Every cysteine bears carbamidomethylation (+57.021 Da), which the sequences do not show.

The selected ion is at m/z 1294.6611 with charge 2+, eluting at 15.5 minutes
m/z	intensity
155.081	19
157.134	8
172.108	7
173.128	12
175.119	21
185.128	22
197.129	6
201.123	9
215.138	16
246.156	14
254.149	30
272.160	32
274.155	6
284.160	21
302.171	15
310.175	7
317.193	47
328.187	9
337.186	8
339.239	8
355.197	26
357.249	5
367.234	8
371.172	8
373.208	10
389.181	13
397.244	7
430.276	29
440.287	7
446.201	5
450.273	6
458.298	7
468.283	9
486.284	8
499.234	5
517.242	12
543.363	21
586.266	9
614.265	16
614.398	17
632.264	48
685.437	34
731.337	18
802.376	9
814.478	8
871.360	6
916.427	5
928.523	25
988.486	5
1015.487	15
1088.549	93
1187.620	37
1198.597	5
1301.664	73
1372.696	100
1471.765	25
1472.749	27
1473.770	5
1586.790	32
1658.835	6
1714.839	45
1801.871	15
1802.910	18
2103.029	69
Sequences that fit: {"LASLTPGFSGADVANVCNEAALIAAR": "99%"}
Modifications: only the fixed ones
Formula: C111H182N32O37S
Mass error: +0.5 ppm
Matched intensity: 75%
Cleavages seen: 20 of 25
Residues the ladder does not order: L1-A2, L4-T5, P6-F8, G10-A11
Peak identities:
155.081	19	PG internal
157.134	8	a(2)
172.108	7	none
173.128	12	SL-CO internal
175.119	21	y(1)
185.128	22	b(2)
197.129	6	LT-H2O internal
201.123	9	SL internal
215.138	16	LT internal
246.156	14	y(2)
254.149	30	b(3)-H2O
272.160	32	b(3)
274.155	6	none
284.160	21	SLT-H2O internal
302.171	15	SLT internal
310.175	7	none
317.193	47	y(3)
328.187	9	none
337.186	8	none
339.239	8	none
355.197	26	none
357.249	5	none
367.234	8	b(4)-H2O
371.172	8	none
373.208	10	ASLT internal
389.181	13	PGFS internal
397.244	7	none
430.276	29	y(4)
440.287	7	none
446.201	5	PGFSG internal
450.273	6	none
458.298	7	none
468.283	9	b(5)-H2O
486.284	8	none
499.234	5	none
517.242	12	PGFSGA internal
543.363	21	y(5)
586.266	9	none
614.265	16	none
614.398	17	y(6)
632.264	48	none
685.437	34	y(7)
731.337	18	none
802.376	9	none
814.478	8	y(8)
871.360	6	none
916.427	5	none
928.523	25	y(9)
988.486	5	none
1015.487	15	none
1088.549	93	y(10)
1187.620	37	y(11)
1198.597	5	b(13)-H2O
1301.664	73	y(12)
1372.696	100	y(13)
1471.765	25	y(14)
1472.749	27	none
1473.770	5	none
1586.790	32	y(15)
1658.835	6	none
1714.839	45	y(17)
1801.871	15	y(18)
1802.910	18	none
2103.029	69	y(21)

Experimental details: Enzyme: trypsin. MS used: Orbitrap Fusion Lumos.